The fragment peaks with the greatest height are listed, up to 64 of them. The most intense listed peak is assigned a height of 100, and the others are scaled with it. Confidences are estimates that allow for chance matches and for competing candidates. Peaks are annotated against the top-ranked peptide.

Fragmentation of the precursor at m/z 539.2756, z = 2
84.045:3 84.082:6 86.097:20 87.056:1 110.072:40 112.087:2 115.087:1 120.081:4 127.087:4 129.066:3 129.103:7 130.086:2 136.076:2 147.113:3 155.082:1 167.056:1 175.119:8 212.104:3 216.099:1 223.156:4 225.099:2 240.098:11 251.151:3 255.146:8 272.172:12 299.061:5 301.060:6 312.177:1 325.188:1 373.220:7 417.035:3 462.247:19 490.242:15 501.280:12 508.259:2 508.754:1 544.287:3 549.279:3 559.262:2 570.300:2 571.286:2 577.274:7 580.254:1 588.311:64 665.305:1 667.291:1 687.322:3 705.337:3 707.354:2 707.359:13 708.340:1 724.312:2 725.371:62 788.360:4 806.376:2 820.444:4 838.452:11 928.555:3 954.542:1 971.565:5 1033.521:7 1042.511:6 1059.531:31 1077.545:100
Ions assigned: 84.045 a1, 86.097 immonium L/I, 110.072 immonium H, 112.087 immonium R-NH3, 175.119 y1, 212.104 a2, 216.099 internal SQ, 223.156 internal LH-CO, 225.099 internal HS, 240.098 b2, 251.151 internal LH, 255.146 y2-NH3, 272.172 y2, 325.188 a3, 373.220 y3, 462.247 a4, 490.242 b4, 501.280 y4, 549.279 a5, 559.262 b5-H2O, 570.300 y5-H2O, 571.286 y5-NH3, 577.274 b5, 588.311 y5, 687.322 b6-H2O, 705.337 b6, 707.359 y6-H2O, 708.340 y6-NH3, 725.371 y6, 806.376 b7, 820.444 y7-H2O, 838.452 y7, 1077.545 p
Peptide matches:
1. (-17.03)-QQLHSQTPR: confident
Mass error: +0.3 ppm; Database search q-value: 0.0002; Measured neutral mass: 1076.537 Da; Order not fixed by the main ion series: Q1-Q2

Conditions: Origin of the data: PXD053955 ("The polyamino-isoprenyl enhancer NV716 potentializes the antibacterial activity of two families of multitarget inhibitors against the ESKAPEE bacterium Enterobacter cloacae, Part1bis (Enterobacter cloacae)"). The analysed material came from Enterobacter cloacae. The digestion used trypsin. Spectra were acquired on Q Exactive Plus. The software merged each recognised isotope cluster into one peak at charge 1.